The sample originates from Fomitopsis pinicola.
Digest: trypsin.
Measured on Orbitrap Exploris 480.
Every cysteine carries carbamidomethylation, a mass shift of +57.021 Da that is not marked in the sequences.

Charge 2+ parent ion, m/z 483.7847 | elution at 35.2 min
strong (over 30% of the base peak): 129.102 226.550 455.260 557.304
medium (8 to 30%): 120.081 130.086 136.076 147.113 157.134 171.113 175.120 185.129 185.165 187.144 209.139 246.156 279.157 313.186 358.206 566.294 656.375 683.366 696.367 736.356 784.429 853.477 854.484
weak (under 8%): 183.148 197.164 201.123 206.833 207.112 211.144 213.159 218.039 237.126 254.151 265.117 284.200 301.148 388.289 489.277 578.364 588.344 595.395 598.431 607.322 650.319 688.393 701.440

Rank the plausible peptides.
LGLVEPPNK
Est. probability: 0.99
Competing matches: -

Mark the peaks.
m/z 147.113: y1+
m/z 358.206: y3+
m/z 455.260: y4+
m/z 683.366: y6+
m/z 853.477: y8+
m/z 171.113: b2+
m/z 284.200: b3+
m/z 129.102: y1-H2O+
m/z 130.086: y1-NH3+
m/z 566.294: y5-H2O+
m/z 688.393: b7-H2O+
Likely also present: ALQVPVDAR, 2+, precursor 484.78. Ions: y1+ 175.120, b2+ 185.129, y2+ 246.156, b3+ 313.186, y5+ 557.304, y6+ 656.375, y7+ 784.429